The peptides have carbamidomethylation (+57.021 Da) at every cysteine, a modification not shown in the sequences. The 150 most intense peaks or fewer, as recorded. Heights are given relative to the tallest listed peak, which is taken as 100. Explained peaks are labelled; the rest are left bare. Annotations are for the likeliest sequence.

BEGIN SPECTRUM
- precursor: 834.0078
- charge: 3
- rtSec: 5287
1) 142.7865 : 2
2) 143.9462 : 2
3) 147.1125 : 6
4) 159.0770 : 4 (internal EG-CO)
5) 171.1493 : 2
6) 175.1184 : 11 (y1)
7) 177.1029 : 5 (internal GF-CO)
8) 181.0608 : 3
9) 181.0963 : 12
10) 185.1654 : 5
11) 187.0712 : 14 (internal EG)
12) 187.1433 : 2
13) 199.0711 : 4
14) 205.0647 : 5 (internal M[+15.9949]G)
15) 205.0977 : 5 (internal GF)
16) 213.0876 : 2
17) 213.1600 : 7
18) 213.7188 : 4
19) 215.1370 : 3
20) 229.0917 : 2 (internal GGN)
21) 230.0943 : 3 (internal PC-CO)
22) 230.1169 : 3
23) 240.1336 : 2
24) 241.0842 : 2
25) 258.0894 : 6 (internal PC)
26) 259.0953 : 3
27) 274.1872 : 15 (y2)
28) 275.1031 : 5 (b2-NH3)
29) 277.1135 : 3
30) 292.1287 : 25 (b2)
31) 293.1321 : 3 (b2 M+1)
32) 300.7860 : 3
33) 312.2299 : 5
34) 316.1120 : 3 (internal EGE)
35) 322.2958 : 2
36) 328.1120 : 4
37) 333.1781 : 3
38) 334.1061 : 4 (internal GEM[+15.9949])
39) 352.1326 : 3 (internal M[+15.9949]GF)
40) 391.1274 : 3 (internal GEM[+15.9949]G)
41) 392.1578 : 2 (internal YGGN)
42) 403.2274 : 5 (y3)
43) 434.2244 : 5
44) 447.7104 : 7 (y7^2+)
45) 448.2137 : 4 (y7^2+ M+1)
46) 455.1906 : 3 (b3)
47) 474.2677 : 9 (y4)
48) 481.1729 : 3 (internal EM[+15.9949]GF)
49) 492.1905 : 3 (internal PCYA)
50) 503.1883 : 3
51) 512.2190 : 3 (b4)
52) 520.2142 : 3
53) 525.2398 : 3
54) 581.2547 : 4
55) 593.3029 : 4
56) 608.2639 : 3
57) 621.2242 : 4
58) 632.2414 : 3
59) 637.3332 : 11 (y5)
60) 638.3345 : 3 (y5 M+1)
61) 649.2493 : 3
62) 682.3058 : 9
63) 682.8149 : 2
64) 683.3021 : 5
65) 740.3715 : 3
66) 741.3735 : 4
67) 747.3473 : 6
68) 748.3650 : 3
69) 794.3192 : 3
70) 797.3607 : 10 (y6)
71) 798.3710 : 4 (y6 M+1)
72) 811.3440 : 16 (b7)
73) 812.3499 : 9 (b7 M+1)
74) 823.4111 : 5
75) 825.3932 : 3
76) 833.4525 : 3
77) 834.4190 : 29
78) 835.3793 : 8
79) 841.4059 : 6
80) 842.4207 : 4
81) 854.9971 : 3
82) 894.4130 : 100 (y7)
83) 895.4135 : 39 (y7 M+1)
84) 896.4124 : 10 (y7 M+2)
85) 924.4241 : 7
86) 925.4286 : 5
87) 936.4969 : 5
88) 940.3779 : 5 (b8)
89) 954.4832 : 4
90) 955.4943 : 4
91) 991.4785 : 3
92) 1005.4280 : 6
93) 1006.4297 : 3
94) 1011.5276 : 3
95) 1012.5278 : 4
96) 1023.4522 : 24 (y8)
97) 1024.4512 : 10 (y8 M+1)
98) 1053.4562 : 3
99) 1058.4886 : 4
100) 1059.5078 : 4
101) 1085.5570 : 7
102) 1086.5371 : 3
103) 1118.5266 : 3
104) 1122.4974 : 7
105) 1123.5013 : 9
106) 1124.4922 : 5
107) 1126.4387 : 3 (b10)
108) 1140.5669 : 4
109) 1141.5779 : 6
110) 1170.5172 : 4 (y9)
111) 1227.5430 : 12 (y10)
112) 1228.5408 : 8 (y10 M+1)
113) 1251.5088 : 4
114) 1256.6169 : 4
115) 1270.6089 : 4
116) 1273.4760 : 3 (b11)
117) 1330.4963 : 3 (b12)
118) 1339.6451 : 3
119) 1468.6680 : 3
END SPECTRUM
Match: YQYGGNQEGEM[+15.9949]GFEPCYAEVR [confident, 99%]
Chemical formula: C107H150N28O38S2; Theoretical neutral mass: 2499.0107 Da; Share of listed intensity explained: 56%; Bond coverage: 16 of 20; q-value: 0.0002; Protein match: Ectonucleoside triphosphate diphosphohydrolase 5 (Entpd5, Q6P6S9); Residues: 287-307; Precursor neutral mass: 2499.002 Da; Stretches of unproven order: Y1-Q2, G5-Q7, G9-E10

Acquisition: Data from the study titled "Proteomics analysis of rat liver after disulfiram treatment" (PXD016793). The sample was taken from Rattus norvegicus. Liver homogenized in sodium deoxycholate buffer, reduced/alkylated (TCEP, chloroacetamide), trypsin digested, SDB-RPS StageTip cleanup; nanoLC C18 120 min gradient, Q Exactive HF-X DDA top20 HCD positive mode; MaxQuant LFQ. Sample details: strain: Sprague-Dawley; material: liver; treatment: none (standard diet alone); dose: 0 mg/kg body weight; medium: standard diet; time: 12 weeks. The protease used was trypsin. The fragments were produced by HCD.